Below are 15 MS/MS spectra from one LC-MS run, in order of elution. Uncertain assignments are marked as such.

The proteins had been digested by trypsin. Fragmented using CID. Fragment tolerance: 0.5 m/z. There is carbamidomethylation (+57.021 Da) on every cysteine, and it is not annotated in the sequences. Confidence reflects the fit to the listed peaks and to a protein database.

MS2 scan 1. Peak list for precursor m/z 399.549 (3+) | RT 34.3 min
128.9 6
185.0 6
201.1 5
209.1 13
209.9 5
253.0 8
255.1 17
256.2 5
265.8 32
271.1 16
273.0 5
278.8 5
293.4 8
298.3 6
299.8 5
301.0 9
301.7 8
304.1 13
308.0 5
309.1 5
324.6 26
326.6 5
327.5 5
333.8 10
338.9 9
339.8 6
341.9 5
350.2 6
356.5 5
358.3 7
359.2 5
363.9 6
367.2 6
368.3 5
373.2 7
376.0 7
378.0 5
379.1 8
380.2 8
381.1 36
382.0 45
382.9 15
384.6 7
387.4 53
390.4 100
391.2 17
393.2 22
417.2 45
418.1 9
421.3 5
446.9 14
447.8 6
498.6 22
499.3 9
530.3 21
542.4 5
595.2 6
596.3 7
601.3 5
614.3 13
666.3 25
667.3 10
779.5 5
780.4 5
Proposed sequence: KDYSTAILER at M+1
Probability correct: 65%
Other contenders: something else (35%)
Peaks accounted for: y2 304.1 | y3 417.2 | y3^2 209.1 | y4 530.3 | y4^2 265.8 | y5 601.3 | b5 595.2 | b5^2 298.3 | b6 666.3 | b6^2 333.8 | b7 779.5 | b7^2 390.4 | b8^2 446.9 | b6-H2O^2 324.6 | b7-H2O^2 381.1 | prec-H2O^3 393.2 | y3 isotope 418.1 | b6 isotope 667.3

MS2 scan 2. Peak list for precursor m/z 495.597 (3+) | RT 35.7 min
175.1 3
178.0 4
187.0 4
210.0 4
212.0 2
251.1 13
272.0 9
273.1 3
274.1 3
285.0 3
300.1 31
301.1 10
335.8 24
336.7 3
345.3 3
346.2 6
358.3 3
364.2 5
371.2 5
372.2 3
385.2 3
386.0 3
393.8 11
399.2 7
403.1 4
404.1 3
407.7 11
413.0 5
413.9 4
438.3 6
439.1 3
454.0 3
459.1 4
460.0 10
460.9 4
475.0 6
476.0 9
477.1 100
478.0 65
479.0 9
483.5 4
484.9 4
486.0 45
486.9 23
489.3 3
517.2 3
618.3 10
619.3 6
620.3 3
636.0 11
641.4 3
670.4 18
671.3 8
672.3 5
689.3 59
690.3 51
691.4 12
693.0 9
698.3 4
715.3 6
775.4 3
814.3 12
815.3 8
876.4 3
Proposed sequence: VNDDRDVPIIEAK at M+1
Probability correct: 40%
Other contenders: something else (60%)
Peaks accounted for: y4 460.0 | y6 670.4 | y6^2 335.8 | y7^2 385.2 | y11^2 636.0 | y12^2 693.0 | b6 715.3 | b6^2 358.3 | b7 814.3 | b7^2 407.7 | y4 isotope 460.9 | y6 isotope 671.3 | b7 isotope 815.3

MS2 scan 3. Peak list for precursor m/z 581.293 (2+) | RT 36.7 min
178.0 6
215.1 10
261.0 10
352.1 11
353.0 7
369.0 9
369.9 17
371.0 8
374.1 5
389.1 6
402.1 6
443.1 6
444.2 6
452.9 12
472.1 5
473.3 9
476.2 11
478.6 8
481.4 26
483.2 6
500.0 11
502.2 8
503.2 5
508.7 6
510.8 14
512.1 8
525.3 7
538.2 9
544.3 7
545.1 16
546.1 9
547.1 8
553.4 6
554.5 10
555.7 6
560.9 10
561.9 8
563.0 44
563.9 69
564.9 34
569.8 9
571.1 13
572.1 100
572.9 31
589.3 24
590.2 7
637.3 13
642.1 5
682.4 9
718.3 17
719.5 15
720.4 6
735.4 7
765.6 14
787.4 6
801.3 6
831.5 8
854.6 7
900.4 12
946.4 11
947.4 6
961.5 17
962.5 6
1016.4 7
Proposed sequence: VDDLESQLNK at M+1
Probability correct: 99%
Chemical formula: C48H81N13O20 | Share of listed intensity explained: 28%
Peaks accounted for: y2 261.0 | y3 374.1 | y4 502.2 | y5 589.3 | y6 718.3 | y7 831.5 | y8 946.4 | b2 215.1 | b4 443.1 | b7 787.4 | b8 900.4 | prec-H2O^2 572.1 | y5 isotope 590.2 | y8 isotope 947.4

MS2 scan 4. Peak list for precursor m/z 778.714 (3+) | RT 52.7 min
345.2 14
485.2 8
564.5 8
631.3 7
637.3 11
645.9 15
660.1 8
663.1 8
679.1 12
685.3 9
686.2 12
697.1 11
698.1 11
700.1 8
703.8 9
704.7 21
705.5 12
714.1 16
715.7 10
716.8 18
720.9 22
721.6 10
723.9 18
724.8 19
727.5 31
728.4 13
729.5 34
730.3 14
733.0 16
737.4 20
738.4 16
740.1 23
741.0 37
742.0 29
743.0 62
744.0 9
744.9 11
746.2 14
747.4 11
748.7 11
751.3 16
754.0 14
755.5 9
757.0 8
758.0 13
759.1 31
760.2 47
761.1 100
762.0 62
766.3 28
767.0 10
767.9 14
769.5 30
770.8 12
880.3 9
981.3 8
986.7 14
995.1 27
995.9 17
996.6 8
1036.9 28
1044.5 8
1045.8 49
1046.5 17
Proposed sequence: no reliable match

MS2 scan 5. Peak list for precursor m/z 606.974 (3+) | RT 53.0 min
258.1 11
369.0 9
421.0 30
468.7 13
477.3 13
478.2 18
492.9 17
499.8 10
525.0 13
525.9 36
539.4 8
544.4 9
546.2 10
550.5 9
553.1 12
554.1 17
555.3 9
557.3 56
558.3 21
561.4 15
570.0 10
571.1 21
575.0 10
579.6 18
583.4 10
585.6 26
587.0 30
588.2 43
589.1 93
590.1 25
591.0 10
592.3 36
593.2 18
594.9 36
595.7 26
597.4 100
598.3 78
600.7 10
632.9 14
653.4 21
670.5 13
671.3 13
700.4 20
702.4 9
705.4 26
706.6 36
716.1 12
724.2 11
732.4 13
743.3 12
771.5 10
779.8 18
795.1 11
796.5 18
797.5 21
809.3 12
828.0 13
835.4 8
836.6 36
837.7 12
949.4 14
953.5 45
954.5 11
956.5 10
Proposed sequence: TRPNALSEDEINAM(+15.99)LK at M+1
Probability correct: 99%
Chemical formula: C75H128N22O28S | Share of listed intensity explained: 25%
Peaks accounted for: y4 478.2 | y5 592.3 | y6 705.4 | y8 949.4 | y10^2 583.4 | y13^2 732.4 | b2 258.1 | b6 653.4 | b9^2 492.9 | b10^2 557.3 | b13^2 706.6 | b14^2 779.8 | b15^2 836.6 | prec-H2O^3 600.7 | y5 isotope 593.2

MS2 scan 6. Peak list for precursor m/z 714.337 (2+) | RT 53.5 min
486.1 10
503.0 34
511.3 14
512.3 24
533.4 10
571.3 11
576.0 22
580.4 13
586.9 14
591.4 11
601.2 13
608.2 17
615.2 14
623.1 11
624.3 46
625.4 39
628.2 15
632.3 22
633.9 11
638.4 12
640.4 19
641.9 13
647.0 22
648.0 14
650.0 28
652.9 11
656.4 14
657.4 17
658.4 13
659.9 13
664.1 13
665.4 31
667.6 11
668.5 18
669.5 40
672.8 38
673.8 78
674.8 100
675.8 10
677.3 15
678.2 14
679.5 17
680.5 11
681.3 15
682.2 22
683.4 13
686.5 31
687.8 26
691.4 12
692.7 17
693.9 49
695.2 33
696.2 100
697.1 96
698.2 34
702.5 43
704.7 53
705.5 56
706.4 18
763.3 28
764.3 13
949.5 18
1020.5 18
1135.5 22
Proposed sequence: YEDASVLWTESK
Probability correct: 50%
Other contenders: something else (50%)
Peaks accounted for: y6 763.3 | y8 949.5 | y9 1020.5 | y10 1135.5 | b6 665.4 | prec-H2O^2 705.5 | y6 isotope 764.3

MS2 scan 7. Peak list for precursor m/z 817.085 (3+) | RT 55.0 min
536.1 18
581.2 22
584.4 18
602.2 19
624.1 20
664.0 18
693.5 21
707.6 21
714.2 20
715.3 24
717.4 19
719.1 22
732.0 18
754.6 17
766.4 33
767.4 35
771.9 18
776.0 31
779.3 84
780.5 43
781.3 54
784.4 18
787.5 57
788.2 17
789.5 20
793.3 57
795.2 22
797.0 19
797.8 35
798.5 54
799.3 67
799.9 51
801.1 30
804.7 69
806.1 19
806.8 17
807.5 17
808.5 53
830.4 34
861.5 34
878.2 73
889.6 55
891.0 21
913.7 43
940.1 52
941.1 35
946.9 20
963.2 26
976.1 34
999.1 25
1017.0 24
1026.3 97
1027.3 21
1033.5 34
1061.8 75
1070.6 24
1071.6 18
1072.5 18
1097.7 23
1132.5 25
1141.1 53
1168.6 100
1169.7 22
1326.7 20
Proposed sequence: APSAATATGFYTVHVQEQTELVK at M+1
Probability correct: 65%
Other contenders: something else (35%)
Peaks accounted for: y6 717.4 | y13^2 787.5 | y15^2 889.6 | y16^2 940.1 | y18^2 1026.3 | y19^2 1061.8 | y20^3 732.0

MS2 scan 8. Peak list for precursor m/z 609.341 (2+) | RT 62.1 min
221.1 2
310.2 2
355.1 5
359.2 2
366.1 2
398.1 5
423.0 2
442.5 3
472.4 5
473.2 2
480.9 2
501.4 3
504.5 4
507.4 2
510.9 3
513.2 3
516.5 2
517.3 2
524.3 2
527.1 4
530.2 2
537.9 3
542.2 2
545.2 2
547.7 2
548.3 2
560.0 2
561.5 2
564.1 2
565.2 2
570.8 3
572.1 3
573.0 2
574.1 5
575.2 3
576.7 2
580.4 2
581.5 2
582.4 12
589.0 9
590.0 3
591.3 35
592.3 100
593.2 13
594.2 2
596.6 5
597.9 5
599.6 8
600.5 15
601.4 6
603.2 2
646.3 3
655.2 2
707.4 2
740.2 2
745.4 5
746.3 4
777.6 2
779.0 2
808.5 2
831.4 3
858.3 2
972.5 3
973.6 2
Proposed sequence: LMNIVTEIAGR at M+1
Probability correct: 50%
Other contenders: something else (50%)
Peaks accounted for: y5 545.2 | y6 646.3 | y7 745.4 | y9 972.5 | b3 359.2 | b4 472.4 | prec-H2O^2 599.6 | y9 isotope 973.6

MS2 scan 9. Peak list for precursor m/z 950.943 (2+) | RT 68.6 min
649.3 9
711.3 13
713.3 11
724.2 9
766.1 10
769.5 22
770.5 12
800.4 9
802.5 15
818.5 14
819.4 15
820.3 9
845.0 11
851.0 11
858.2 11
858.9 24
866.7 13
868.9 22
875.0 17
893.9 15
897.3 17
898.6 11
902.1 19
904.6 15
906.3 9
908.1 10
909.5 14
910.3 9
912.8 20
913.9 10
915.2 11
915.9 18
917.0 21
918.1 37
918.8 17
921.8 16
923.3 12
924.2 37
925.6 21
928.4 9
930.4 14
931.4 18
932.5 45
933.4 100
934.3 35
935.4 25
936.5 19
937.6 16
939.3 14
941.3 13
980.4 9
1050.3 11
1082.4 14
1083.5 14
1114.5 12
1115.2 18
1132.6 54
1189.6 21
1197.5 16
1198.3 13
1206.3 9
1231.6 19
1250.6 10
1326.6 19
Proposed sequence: AQFNLEDFPVQYDDAK at M+1
Probability correct: 70%
Other contenders: something else (30%)
Peaks accounted for: y9 1082.4 | y10 1197.5 | y11 1326.6 | y14^2 851.0 | b7 818.5 | b7-H2O 800.4 | y10 isotope 1198.3

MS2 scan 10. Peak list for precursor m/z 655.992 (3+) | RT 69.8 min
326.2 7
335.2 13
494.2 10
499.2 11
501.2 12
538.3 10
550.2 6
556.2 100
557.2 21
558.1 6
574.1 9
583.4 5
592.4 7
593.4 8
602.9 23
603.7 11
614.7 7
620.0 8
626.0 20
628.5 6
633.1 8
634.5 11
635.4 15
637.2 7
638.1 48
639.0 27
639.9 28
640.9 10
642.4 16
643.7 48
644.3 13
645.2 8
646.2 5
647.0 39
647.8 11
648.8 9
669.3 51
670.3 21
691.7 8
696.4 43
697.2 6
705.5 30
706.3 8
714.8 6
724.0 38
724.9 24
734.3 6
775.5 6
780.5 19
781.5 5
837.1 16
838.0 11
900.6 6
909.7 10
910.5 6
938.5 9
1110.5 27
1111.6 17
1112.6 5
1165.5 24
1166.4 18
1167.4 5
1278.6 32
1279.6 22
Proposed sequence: EYLLYRDDDILGTLHE at M+1
Probability correct: 99%
Chemical formula: C88H133N21O30 | Share of listed intensity explained: 52%
Peaks accounted for: y4 499.2 | y5 556.2 | y6 669.3 | y6^2 335.2 | y11^2 642.4 | y12^2 724.0 | y13^2 780.5 | y14^2 837.1 | b9^2 592.4 | b11^2 705.5 | y5-H2O 538.3 | y12-H2O^2 714.8 | b4-H2O 501.2 | b9-H2O 1165.5 | b9-H2O^2 583.4 | b10-H2O 1278.6 | b10-H2O^2 639.9 | b11-H2O^2 696.4 | b13-H2O^2 775.5 | b15-H2O^2 900.6 | b15^2 or y15-H2O^2 909.7 | y5 isotope 557.2 | y6 isotope 670.3 | b9-H2O isotope 1166.4 | b10-H2O isotope 1279.6

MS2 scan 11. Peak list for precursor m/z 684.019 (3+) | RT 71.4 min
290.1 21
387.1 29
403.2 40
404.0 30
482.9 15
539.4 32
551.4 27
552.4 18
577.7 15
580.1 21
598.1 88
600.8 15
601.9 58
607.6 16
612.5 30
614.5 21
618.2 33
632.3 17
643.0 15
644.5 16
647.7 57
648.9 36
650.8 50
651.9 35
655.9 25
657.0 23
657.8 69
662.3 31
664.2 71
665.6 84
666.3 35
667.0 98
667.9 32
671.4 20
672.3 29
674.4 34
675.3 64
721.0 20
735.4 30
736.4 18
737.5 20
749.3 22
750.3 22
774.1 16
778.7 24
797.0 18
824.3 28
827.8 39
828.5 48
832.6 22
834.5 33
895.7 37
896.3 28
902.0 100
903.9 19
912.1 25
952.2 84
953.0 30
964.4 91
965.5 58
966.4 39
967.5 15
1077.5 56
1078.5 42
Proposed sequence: ASNLADNQGLGCIALQYIK at M+1
Probability correct: 85%
Other contenders: something else (15%)
Chemical formula: C88H145N25O29S | Share of listed intensity explained: 18%
Peaks accounted for: y4 551.4 | y5 664.2 | y6 735.4 | y11^2 618.2 | y14^2 797.0 | y15^2 832.6 | b13^2 657.8 | b15^2 750.3 | b17^2 895.7 | b18^2 952.2 | y6 isotope 736.4

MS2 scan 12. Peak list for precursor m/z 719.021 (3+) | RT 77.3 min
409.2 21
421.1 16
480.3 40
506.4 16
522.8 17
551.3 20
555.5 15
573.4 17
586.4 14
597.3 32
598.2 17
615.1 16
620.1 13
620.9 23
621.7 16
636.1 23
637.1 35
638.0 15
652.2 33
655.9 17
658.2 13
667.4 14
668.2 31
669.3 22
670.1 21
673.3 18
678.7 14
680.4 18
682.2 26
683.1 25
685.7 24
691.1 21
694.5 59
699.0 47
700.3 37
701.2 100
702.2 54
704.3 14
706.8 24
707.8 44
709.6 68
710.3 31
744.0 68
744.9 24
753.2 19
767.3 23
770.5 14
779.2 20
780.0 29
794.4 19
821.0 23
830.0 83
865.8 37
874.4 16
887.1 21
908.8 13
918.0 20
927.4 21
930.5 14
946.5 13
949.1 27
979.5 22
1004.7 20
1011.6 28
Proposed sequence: VIDNVQADGVVNYVAGDMFK at M+1
Probability correct: 90%
Chemical formula: C95H148N24O31S | Share of listed intensity explained: 19%
Peaks accounted for: y5 597.3 | y6 668.2 | y7 767.3 | y8 930.5 | y13^2 707.8 | b10 1011.6 | b10^2 506.4 | b13^2 694.5 | b17^2 865.8 | b19^2 1004.7 | y5 isotope 598.2

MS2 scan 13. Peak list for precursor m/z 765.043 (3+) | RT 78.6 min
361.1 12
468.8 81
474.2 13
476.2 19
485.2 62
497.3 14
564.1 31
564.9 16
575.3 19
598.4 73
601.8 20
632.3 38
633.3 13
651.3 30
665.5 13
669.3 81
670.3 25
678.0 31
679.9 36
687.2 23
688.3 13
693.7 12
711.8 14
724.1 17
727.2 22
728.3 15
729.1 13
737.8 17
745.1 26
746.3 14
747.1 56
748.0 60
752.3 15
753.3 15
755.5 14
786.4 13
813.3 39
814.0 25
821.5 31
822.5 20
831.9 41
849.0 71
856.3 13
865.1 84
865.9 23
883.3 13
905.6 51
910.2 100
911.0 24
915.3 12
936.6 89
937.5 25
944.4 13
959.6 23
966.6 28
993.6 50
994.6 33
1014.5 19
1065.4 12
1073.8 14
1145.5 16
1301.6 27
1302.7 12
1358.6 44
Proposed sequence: YDTAISPEASQDDLVNVIWR at M+1
Probability correct: 99%
Chemical formula: C101H154N26O35 | Share of listed intensity explained: 27%
Peaks accounted for: y2 361.1 | y3 474.2 | y5 687.2 | y6 786.4 | y8 1014.5 | y14^2 821.5 | y15^2 865.1 | y19^2 1065.4 | b5 564.1 | b6 651.3 | b17^2 910.2 | b18^2 966.6 | y5-H2O 669.3 | y5-H2O isotope 670.3 | y5 isotope 688.3

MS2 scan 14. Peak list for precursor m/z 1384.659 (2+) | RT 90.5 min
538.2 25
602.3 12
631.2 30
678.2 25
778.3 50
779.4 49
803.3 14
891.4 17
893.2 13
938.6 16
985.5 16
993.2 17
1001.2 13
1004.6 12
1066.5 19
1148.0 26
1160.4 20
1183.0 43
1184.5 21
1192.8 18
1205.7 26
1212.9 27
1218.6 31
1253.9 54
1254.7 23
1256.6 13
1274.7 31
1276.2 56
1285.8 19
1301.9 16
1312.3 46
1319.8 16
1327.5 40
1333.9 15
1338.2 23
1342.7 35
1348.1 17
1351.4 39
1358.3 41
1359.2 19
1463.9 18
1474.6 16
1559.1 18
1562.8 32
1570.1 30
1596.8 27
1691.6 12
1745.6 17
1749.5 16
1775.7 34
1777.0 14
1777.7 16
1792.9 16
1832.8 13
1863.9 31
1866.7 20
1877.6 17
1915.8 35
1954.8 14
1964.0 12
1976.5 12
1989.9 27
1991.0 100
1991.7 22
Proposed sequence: LTICEGEDGTESSLGDVLIFPDMIR at M+1
Probability correct: 90%
Chemical formula: C118H191N29O43S2 | Share of listed intensity explained: 22%
Peaks accounted for: y5 631.2 | y6 778.3 | y7 891.4 | y8 1004.6 | y10 1218.6 | y14 1562.8 | y15 1691.6 | y16 1792.9 | y24^2 1327.5 | b7 803.3 | b11 1205.7 | b19 1989.9 | y17-NH3 1832.8 | b14-H2O 1474.6 | b17-H2O 1745.6

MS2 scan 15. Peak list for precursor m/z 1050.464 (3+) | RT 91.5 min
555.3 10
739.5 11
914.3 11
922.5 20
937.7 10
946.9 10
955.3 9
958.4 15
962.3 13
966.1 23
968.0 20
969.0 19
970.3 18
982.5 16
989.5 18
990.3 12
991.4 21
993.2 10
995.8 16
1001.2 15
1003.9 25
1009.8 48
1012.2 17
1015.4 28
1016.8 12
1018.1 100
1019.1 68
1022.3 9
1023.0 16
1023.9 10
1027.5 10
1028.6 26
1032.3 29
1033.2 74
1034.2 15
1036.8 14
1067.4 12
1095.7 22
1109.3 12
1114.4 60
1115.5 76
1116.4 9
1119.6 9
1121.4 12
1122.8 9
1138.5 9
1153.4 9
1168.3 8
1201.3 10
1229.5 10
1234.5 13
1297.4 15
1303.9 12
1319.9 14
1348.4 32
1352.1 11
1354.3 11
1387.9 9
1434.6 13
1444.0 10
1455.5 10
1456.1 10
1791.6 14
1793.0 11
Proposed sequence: MIEWDPWGVPDDYECEVIEDDTPIPK at M+1
Probability correct: 90%
Chemical formula: C141H202N30O48S2 | Share of listed intensity explained: 25%
Peaks accounted for: y5 555.3 | y8 914.3 | y9 1027.5 | y17^2 1018.1 | y18^2 1067.4 | b7 958.4 | b8 1015.4 | b9 1114.4 | b16^2 1012.2 | b21^2 1297.4 | b22^2 1348.4